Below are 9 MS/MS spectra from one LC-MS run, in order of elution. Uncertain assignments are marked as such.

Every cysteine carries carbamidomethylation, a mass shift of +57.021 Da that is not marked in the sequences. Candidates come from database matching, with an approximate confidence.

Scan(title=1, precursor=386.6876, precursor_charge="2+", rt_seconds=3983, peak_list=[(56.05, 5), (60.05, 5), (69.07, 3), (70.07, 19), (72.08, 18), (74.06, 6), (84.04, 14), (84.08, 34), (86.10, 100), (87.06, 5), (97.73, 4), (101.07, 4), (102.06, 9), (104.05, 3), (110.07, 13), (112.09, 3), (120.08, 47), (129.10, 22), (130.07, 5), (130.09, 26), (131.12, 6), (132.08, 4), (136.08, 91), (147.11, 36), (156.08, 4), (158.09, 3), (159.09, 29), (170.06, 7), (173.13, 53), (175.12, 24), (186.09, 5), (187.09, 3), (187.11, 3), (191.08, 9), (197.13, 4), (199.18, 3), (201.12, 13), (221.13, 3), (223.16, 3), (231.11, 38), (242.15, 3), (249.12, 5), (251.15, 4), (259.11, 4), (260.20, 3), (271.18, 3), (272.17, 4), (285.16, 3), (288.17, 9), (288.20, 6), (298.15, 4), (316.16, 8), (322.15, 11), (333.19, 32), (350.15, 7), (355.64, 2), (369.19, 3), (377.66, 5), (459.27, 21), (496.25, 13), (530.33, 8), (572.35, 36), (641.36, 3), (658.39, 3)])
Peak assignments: no ion series assigned
Putative peptide: not identified

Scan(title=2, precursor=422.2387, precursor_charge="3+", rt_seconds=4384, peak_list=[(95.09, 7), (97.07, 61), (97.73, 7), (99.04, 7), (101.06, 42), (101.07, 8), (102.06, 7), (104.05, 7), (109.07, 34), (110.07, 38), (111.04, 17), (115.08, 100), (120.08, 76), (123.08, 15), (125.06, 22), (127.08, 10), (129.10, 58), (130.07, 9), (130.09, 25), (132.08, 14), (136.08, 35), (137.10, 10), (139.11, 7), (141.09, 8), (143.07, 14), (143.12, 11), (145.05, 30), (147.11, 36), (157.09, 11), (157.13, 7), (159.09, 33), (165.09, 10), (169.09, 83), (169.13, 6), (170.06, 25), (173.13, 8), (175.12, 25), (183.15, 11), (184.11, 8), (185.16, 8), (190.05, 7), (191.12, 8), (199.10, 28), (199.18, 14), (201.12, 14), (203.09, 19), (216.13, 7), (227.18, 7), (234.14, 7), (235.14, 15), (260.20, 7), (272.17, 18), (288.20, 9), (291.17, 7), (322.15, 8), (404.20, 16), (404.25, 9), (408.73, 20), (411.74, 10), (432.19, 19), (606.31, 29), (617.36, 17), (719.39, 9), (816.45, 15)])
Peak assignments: no ion series assigned
Putative peptide: unassigned

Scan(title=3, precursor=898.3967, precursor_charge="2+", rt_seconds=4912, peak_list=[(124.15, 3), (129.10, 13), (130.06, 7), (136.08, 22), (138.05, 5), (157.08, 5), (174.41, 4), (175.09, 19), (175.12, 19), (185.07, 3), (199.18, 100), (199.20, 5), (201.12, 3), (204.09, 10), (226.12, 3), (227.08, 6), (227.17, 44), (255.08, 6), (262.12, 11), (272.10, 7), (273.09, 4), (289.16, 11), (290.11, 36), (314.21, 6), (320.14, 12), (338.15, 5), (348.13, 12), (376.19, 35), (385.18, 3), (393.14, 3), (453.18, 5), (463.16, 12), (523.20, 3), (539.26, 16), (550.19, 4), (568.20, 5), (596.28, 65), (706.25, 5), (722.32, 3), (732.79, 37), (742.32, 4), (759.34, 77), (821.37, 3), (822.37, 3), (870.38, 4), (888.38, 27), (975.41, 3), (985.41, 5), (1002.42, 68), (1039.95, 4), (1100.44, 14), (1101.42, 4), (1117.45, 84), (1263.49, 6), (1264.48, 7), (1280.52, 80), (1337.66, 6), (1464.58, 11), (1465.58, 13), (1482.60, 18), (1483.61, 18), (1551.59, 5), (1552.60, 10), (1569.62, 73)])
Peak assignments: no ion series assigned
Putative peptide: no reliable match

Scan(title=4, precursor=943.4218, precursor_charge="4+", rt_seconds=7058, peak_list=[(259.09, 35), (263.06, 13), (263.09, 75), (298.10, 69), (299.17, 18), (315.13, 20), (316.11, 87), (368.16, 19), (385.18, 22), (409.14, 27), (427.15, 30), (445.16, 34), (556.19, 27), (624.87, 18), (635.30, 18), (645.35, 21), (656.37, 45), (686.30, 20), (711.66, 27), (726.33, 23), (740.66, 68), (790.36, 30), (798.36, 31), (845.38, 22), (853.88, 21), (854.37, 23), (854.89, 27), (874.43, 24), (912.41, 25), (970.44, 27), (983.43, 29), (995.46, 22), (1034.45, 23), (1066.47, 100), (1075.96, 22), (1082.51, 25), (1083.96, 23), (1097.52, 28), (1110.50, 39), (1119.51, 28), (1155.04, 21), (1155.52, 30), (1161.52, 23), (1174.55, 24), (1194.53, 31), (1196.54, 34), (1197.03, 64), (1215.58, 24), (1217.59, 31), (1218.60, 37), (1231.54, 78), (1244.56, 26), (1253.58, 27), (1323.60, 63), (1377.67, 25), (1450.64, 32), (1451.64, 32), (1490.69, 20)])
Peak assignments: no ion series assigned
Putative peptide: unknown

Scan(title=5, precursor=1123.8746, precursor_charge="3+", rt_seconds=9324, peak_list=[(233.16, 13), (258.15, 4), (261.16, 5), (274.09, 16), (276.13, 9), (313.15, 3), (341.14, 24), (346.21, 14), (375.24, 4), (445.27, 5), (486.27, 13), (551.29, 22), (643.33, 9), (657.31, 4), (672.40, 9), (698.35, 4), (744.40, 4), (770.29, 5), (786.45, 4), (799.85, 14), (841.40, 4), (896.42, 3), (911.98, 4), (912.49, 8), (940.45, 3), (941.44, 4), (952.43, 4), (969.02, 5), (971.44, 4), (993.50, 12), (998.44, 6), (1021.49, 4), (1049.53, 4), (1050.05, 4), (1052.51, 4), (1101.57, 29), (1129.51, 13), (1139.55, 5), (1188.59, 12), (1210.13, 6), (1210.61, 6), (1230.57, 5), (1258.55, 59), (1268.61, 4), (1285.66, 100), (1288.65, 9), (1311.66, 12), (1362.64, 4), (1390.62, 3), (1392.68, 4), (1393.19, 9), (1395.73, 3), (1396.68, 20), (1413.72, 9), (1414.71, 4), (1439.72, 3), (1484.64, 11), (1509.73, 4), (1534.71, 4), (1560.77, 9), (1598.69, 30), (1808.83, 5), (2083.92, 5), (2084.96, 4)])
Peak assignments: no ion series assigned
Putative peptide: no peptide assigned

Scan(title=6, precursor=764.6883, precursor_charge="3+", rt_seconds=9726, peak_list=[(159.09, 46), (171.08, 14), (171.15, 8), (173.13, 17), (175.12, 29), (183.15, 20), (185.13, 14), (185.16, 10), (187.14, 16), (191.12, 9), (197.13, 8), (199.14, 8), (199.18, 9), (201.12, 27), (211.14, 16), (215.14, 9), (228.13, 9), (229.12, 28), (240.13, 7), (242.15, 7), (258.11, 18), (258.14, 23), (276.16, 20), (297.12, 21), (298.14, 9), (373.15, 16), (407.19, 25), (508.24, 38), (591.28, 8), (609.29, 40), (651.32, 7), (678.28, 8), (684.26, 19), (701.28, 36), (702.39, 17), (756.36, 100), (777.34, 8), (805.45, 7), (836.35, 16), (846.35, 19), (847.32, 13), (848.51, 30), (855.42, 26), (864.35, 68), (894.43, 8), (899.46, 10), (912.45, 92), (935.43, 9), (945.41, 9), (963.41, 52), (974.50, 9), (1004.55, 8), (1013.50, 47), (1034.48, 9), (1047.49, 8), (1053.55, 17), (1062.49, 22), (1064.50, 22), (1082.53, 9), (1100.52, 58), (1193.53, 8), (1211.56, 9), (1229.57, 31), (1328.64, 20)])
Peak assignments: no ion series assigned
Putative peptide: none found
A peptide near this m/z would explain some peaks: WGEAGAEYVVESTGVFTTMEK/3 at m/z 764.36, with y2+ 276.16, b3+ 373.15, y3+ 407.19, y4+ 508.24, y5+ 609.29, y6+ 756.36, y7+ 855.42, b8+ 864.35, y8+ 912.45, y9+ 1013.50, b10+ 1062.49, y10+ 1100.52, y11+ 1229.57, y12+ 1328.64

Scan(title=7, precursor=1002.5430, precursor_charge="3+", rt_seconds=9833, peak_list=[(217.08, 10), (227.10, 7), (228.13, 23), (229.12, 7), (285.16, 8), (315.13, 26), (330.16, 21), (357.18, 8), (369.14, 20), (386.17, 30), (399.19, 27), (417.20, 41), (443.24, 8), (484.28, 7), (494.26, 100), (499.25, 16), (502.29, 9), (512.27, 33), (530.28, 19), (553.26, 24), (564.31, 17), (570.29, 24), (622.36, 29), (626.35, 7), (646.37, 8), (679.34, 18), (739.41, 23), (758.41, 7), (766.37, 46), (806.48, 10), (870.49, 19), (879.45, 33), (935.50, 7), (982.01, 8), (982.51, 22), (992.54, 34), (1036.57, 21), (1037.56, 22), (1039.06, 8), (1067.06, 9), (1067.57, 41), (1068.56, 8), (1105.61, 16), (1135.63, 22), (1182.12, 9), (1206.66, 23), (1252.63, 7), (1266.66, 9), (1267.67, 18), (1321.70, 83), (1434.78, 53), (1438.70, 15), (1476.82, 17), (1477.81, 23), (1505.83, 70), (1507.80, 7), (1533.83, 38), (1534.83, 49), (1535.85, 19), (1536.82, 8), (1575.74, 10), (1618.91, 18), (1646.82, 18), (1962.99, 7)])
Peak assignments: no ion series assigned
Putative peptide: none found
A peptide near this m/z would explain some peaks: SITDIINIGIGGSDLGPLMVTEALKPYSK/3 at m/z 1001.54, with b4+ 417.20, y4+ 494.26, b5+ 530.28, y5+ 622.36, y7+ 806.48, b8+ 870.49, y9+ 1036.57, y10+ 1135.63, y14+ 1533.83

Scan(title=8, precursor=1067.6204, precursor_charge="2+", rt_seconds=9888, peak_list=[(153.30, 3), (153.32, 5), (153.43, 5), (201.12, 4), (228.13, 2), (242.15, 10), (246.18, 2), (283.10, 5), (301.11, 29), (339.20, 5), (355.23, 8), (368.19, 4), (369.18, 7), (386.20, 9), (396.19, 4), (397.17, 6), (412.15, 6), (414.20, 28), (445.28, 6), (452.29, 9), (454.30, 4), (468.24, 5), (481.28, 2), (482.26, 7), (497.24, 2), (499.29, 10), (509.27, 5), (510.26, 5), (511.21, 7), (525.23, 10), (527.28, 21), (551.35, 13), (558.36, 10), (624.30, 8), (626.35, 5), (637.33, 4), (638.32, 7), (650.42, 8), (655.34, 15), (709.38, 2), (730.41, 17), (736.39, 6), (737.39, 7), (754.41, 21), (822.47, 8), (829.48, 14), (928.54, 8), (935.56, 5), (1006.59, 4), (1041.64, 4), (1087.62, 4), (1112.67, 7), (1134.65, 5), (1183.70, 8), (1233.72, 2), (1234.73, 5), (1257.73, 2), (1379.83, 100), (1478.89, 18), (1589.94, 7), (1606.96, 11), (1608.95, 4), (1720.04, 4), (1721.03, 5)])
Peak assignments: no ion series assigned
Putative peptide: none found

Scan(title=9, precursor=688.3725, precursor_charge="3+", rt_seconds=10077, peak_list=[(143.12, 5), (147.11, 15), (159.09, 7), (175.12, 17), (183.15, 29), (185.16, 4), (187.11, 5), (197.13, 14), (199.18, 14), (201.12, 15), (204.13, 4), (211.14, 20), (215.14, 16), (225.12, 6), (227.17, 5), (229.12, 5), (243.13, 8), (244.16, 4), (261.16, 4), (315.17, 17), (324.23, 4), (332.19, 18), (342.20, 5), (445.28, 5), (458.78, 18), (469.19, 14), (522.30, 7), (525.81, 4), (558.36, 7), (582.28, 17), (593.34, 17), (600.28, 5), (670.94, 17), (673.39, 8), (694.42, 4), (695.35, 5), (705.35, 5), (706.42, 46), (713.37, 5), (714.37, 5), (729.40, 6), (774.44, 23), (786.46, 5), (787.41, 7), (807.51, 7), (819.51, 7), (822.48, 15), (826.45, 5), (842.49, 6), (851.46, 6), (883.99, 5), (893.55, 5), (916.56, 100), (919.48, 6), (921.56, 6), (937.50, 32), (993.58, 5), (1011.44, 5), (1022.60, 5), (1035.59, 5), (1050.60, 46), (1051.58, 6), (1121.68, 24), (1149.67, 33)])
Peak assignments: no ion series assigned
Putative peptide: no confident match
A peptide near this m/z would explain some peaks: IDLRPVLGEGVPILASFLR/3 at m/z 689.08, with y1+ 175.12, b2+ 229.12, b3+ 342.20, y4+ 522.30, y5+ 593.34, b6+ 694.42, y6+ 706.42, b7+ 807.51, y7+ 819.51, y8+ 916.56, b9+ 993.58, b10+ 1050.60

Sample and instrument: The sample was obtained from Mus musculus. The study asks how loss of the adaptor protein GRB2 in microglia affects brain development and cerebrospinal fluid homeostasis. Whole brains from control (Grb2 fl/fl) mice and hydrocephalic mice with microglia-specific Grb2 deletion (Cx3cr1-Cre Grb2 fl/fl) were compared by label-free proteomics. Recorded for this sample: material: whole brain; genotype: wild type (Grb2 fl/fl control). The digest was prepared with trypsin. Instrument: Q Exactive Plus, HCD.